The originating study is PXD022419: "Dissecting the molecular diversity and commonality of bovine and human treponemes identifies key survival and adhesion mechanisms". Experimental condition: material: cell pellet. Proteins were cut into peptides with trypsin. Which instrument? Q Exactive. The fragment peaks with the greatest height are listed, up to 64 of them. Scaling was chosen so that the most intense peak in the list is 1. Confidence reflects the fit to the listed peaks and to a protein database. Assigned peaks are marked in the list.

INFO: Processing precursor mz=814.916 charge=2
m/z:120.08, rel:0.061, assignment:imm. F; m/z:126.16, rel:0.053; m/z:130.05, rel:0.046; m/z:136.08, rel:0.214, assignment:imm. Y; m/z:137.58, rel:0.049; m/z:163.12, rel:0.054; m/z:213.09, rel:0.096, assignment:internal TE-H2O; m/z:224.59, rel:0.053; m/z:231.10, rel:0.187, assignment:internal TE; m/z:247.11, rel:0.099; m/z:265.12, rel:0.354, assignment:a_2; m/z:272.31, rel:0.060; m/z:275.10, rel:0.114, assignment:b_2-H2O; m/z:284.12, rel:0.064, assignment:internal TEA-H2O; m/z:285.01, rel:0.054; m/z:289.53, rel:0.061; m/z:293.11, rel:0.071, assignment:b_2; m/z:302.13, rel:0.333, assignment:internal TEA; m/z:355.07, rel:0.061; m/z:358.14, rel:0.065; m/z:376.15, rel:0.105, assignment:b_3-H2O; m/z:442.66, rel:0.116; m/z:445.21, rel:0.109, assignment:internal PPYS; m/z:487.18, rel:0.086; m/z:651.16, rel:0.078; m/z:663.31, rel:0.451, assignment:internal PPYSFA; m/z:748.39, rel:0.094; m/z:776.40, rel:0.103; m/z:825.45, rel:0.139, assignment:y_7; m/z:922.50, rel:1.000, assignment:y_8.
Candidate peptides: {"EYTEAIPPYSFAIK": 0.60, "anything else": 0.40}
Precursor neutral mass: 1627.817 Da